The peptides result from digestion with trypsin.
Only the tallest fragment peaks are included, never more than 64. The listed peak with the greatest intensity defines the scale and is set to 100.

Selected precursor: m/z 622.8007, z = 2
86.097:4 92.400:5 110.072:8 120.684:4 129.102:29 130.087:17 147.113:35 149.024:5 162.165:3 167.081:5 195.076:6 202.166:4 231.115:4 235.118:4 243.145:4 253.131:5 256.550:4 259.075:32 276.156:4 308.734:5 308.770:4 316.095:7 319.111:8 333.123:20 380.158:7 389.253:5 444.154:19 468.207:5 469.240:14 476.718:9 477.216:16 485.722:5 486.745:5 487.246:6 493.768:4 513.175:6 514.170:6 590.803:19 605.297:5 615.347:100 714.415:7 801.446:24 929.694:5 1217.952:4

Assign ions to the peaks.
615.347,y5
147.113,y1
259.075,b2
129.102,y1-H2O
801.446,y7
333.123,int M[+15.9949]GQ
590.803,parent-CH4SO(2+)
444.154,b4
130.087,y1-NH3
469.240,int PENK
316.095,b3
714.415,y6
380.158,b4-CH4SO
513.175,b5-H2O
195.076,b2-CH4SO
389.253,y3
493.768,y9(2+)
243.145,int NK

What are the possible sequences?
[-17.0265]-QM[+15.9949]GQSVPENKK
Conf.: 99%
Next best: none

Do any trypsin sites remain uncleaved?
1 found, after K10.

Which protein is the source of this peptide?
Chaperone protein HtpG (htpG, A0AAE7P6Z3, Helicobacter pylori), residues 551 to 561.

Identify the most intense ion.
m/z 615.347 represents y5, namely the last 5 residues (PENKK), charge 1+.

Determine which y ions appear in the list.
y1, y3, y5, y6, y7 and y9.